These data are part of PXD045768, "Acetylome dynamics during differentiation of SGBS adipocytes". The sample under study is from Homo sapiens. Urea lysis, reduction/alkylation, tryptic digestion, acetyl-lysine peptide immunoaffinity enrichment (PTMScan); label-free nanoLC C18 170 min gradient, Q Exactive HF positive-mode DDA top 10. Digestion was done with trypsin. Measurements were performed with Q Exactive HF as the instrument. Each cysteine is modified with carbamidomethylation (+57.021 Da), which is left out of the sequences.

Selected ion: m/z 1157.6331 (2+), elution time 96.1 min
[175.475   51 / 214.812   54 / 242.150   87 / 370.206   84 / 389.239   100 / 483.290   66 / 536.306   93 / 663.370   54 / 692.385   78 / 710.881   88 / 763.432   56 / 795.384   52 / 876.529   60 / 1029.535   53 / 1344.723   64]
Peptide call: LQQLEDKLNNELLAK[+27.9949]FLEK
Reliability: about even
Close rivals: n/a
Assigned peaks: y3 = 389.239, y4 = 536.306, y5 = 692.385, y6 = 763.432, y7 = 876.529, b2 = 242.150, b3 = 370.206, b4 = 483.290, b12-H2O 2+ = 710.881